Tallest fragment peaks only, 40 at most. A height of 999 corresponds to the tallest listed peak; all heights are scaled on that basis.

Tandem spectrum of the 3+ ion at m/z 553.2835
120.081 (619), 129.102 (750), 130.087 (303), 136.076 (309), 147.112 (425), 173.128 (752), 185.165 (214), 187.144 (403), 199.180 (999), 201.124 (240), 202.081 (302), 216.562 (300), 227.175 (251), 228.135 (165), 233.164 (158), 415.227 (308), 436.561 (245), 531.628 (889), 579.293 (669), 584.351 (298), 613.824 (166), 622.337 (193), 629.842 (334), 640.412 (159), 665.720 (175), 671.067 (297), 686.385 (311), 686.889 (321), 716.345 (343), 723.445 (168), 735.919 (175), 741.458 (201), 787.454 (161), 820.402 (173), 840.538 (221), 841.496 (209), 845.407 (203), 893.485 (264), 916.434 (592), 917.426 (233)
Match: LLNSSNIAEHPGFMK
Est. probability: 0.90
PTMs: none; Theoretical neutral mass: 1656.8294 Da; Mass error: -0.4 ppm; Intensity explained: 38%; Bonds covered: 6 of 14; Protein: CCR4-NOT transcription complex subunit 10 (Cnot10, Q8BH15); Residues: 272-286; Neutral mass: 1656.829 Da
Fragment matches:
Imm-F	120.081
y1-H2O	129.102
y1-NH3	130.087
y1	147.112
a2	199.180
b2	227.175
y5	579.293
y6	716.345
y7	845.407
y8	916.434

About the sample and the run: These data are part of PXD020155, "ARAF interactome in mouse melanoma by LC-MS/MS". Species sampled: Mus musculus. Sample details: strain: NRAS-mutated mouse melanoma cells; material: cultured melanoma cells; medium: HAM F-12 with 10% fetal bovine serum; extract: anti-ARAF immunoprecipitation, on-bead tryptic digest. Proteolysis was carried out with trypsin. Instrument and fragmentation method: Q Exactive HF-X, HCD.